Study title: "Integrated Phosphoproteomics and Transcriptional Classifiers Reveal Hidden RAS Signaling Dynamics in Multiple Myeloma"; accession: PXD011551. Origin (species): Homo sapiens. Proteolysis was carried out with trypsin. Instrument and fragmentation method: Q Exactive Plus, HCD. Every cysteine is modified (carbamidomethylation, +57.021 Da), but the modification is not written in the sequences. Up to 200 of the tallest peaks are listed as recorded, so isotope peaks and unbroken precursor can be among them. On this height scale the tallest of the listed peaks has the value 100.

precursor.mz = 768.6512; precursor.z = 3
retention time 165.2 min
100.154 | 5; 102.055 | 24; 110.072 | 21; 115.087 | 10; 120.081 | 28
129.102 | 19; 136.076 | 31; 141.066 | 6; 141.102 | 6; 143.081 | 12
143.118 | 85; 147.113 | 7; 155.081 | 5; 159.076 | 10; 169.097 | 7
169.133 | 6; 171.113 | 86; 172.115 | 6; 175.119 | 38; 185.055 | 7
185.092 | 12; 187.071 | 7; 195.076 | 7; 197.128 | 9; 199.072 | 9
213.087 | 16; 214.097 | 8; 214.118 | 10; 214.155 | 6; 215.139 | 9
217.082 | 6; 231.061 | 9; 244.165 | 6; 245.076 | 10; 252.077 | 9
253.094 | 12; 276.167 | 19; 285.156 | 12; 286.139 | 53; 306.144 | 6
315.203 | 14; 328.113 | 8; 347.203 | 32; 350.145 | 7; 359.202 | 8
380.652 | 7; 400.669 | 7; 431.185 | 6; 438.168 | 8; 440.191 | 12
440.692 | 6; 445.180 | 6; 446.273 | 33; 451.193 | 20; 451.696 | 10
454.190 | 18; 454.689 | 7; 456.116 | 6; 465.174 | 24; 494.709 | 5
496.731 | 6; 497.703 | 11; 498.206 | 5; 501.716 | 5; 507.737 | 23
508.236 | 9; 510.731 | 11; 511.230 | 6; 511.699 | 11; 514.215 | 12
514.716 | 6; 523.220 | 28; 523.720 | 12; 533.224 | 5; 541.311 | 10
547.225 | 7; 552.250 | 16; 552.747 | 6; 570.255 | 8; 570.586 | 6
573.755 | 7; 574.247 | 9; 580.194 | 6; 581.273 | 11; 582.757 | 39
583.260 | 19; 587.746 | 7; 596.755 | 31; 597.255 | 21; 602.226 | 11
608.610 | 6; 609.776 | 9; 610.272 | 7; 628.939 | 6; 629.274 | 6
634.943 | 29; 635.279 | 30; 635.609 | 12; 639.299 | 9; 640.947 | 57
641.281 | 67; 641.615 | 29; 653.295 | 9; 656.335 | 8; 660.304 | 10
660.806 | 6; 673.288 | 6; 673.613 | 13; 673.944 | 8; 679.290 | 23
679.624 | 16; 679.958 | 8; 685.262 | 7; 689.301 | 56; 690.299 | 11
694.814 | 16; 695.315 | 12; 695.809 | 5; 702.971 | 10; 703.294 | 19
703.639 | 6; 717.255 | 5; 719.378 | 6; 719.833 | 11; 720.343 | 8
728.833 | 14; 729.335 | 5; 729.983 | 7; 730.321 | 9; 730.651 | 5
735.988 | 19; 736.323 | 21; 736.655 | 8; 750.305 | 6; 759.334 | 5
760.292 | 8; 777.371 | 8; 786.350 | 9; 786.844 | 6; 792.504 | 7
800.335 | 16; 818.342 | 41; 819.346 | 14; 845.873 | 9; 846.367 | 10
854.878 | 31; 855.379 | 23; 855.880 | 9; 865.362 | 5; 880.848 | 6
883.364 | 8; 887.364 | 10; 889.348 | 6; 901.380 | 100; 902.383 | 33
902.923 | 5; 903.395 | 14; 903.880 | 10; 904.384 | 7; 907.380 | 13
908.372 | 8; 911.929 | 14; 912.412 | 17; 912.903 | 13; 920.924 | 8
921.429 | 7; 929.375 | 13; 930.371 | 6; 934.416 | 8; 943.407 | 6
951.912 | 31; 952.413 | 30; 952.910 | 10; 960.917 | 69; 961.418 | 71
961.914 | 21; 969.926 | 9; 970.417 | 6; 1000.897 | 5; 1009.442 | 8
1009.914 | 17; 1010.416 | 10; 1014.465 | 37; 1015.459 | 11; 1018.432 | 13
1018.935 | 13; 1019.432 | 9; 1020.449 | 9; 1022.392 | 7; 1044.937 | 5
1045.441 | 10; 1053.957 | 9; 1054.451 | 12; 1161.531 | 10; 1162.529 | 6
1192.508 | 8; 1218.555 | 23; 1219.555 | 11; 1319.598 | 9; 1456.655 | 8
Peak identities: 102.06 is E immonium, 110.07 is H immonium, 120.08 is F immonium, 136.08 is Y immonium, 141.07 is int(TG-H2O), 143.12 is a(2), 159.08 is int(TG), 171.11 is b(2), 172.12 is b(2) iso1, 175.12 is y(1), 185.09 is int(DP-CO), 187.07 is int(AD), 213.09 is int(DP), 253.09 is int(DH), 276.17 is y(2), 286.14 is b(3), 306.14 is int(TGF), 328.11 is int(DPD), 347.20 is y(3), 350.15 is int(PDH), 400.67 is y(6)-H2O(2+), 446.27 is y(4), 451.19 is y(7)-H3PO4(2+), 451.70 is y(7)-H3PO4(2+) iso1, 465.17 is int(DPDH), 494.71 is b(9)(2+), 507.74 is y(8)-H3PO4(2+), 508.24 is y(8)-H3PO4(2+) iso1, 514.22 is b(10)-H2O(2+), 514.72 is b(10)-H2O(2+) iso1, 523.22 is b(10)(2+), 523.72 is b(10)(2+) iso1, 581.27 is y(9)-H3PO4(2+), 587.75 is b(11)-H2O(2+), 596.76 is b(11)(2+), 597.26 is b(11)(2+) iso1, 609.78 is y(10)-H3PO4(2+), 610.27 is y(10)-H3PO4(2+) iso1, 653.30 is b(12)(2+), 660.30 is y(11)-H3PO4(2+), 660.81 is y(11)-H3PO4(2+) iso1, 689.30 is y(5), 690.30 is y(5) iso1, 694.81 is b(13)-H3PO4(2+), 695.32 is b(13)-H3PO4(2+) iso1, 728.83 is y(12)-H3PO4(2+), 729.34 is y(12)-H3PO4(2+) iso1, 735.99 is parent-H3PO4(3+), 736.32 is parent-H3PO4(3+) iso1, 736.66 is parent-H3PO4(3+) iso2, 750.31 is b(7), 759.33 is b(14)-H3PO4(2+), 786.35 is y(13)-H3PO4(2+), 800.34 is y(6)-H2O, 818.34 is y(6), 819.35 is y(6) iso1, 854.88 is y(14)-H3PO4(2+), 855.38 is y(14)-H3PO4(2+) iso1, 855.88 is y(14)-H3PO4(2+) iso2, 880.85 is b(15)-H3PO4(2+), 887.36 is b(8), 901.38 is y(7)-H3PO4, 902.38 is y(7)-H3PO4 iso1, 960.92 is y(16)-H3PO4(2+), 961.42 is y(16)-H3PO4(2+) iso1, 961.91 is y(16)-H3PO4(2+) iso2, 1000.90 is y(16)-H2O(2+), 1009.91 is y(16)(2+), 1010.42 is y(16)(2+) iso1, 1014.47 is y(8)-H3PO4, 1018.43 is y(17)-H3PO4(2+), 1018.94 is y(17)-H3PO4(2+) iso1, 1019.43 is y(17)-H3PO4(2+) iso2, 1045.44 is b(10), 1053.96 is y(18)-H3PO4(2+), 1054.45 is y(18)-H3PO4(2+) iso1, 1161.53 is y(9)-H3PO4, 1162.53 is y(9)-H3PO4 iso1, 1192.51 is b(11), 1218.56 is y(10)-H3PO4, 1219.56 is y(10)-H3PO4 iso1, 1319.60 is y(11)-H3PO4, 1456.66 is y(12)-H3PO4
Assignment: VADPDHDHTGFLT(ph)EY(ph)VATR
ID confidence: very strong
Mods: phosphorylation on T13 and phosphorylation on Y15; Chemical formula: C94H140N26O38P2; Calculated monoisotopic mass: 2302.9297 Da; Precursor error: +0.9 ppm; Matched intensity: 56%; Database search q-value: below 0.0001; Protein match: Mitogen-activated protein kinase 1 (MAPK1, P28482); Precursor neutral mass: 2302.932 Da